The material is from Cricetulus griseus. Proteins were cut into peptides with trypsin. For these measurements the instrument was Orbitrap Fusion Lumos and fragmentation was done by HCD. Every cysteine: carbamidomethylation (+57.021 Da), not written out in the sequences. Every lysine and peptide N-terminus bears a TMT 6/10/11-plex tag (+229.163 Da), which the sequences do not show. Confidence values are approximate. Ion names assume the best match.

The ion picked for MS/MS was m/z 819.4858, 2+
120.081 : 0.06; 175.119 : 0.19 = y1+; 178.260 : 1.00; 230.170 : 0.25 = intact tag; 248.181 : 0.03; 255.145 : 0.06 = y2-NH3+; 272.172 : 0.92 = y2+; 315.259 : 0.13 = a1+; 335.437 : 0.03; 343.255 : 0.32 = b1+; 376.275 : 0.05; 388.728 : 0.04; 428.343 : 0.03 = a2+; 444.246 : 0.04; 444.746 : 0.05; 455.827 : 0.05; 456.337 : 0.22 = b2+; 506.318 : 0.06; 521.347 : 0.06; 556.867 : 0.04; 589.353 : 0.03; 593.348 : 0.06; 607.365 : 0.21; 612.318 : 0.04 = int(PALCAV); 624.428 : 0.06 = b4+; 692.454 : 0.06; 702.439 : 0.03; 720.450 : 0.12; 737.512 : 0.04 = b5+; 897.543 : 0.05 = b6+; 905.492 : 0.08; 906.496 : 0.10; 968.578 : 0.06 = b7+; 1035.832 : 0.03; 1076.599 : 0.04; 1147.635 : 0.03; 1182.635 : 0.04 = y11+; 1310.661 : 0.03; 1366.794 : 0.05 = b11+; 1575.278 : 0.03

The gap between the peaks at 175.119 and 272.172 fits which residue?
The separation is 97.053, consistent with proline (P) at residue mass 97.053.

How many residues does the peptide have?
It contains 13 residues.

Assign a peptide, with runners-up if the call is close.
{"LLPALCAVLADPR": 0.99}

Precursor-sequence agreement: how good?
The calculated m/z is 819.4841, so the error is +2.0 ppm.

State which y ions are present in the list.
y1, y2 and y11.

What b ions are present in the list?
b1, b2, b4, b5, b6, b7 and b11.

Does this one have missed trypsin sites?
No.